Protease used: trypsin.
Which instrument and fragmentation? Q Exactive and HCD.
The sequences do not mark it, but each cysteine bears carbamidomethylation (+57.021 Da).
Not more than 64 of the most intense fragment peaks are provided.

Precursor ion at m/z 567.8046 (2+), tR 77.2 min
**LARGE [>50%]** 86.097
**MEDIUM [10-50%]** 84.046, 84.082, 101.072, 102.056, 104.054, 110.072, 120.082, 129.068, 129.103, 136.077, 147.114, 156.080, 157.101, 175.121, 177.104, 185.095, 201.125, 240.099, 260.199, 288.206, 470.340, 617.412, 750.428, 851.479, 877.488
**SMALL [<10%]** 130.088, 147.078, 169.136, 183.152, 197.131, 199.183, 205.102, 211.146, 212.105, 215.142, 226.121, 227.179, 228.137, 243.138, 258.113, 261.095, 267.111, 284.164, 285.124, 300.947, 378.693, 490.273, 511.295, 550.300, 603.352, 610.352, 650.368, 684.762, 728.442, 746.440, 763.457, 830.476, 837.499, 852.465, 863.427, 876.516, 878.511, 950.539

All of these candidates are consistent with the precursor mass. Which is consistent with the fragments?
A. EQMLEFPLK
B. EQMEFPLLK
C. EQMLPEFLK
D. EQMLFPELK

Option B: EQMEFPLLK. Matched ions (b and y): 5 for A, 7 for B, 5 for C and 5 for D.

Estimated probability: 0.99
Peak assignments: 84.046 -> imm. E-H2O; 84.082 -> imm. K-NH3; 86.097 -> imm. L/I; 101.072 -> imm. Q; 102.056 -> a(1); 104.054 -> imm. M; 120.082 -> imm. F; 129.103 -> y(1)-H2O; 130.088 -> y(1)-NH3; 147.114 -> y(1); 183.152 -> internal-PL-CO; 199.183 -> internal-LL-CO; 211.146 -> internal-PL; 227.179 -> internal-LL; 240.099 -> b(2)-H2O; 258.113 -> b(2); 260.199 -> y(2); 261.095 -> internal-ME; 470.340 -> y(4); 617.412 -> y(5); 728.442 -> y(6)-H2O; 746.440 -> y(6); 877.488 -> y(7)